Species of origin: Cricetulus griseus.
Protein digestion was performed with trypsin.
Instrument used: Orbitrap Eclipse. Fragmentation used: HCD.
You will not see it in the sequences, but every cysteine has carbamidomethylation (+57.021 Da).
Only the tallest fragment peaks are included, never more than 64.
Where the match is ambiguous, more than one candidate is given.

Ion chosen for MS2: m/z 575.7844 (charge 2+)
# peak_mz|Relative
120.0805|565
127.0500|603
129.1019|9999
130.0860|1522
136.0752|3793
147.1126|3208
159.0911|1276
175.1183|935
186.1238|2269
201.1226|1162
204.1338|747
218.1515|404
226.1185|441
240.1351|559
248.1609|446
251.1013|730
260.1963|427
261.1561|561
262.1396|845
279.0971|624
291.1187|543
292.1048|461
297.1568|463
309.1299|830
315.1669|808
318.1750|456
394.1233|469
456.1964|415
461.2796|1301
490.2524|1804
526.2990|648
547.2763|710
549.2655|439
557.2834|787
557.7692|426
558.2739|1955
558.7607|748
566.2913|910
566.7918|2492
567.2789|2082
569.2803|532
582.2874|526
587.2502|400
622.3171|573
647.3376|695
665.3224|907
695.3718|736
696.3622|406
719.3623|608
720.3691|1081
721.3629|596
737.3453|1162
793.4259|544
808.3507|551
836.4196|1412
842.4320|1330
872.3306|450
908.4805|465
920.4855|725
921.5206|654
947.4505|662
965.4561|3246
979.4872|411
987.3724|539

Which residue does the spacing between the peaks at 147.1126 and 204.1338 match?
The two peaks differ by 57.0212; this matches glycine (G), residue mass 57.0215.

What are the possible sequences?
1. GNHFLYTNGK | 99%

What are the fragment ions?
y1 = 147.1126 | y2 = 204.1338 | y3 = 318.1750 | y5 = 582.2874 | y6 = 695.3718 | y7 = 842.4320 | y8 = 979.4872 | y8^2 = 490.2524 | y9^2 = 547.2763 | b3 = 309.1299 | b4 = 456.1964 | b5 = 569.2803 | b8 = 947.4505 | y1-18 = 129.1019 | y1-17 = 130.0860 | b3-18 = 291.1187 | b3-17 = 292.1048 | parent-17^2 = 567.2789 | Imm-F = 120.0805 | Imm-Y = 136.0752
Likely also present: GKEVDNFVDK (2+), giving b2 = 186.1238 | y2 = 262.1396 | b3 = 315.1669 | y5 = 622.3171 | y6 = 737.3453 | y8 = 965.4561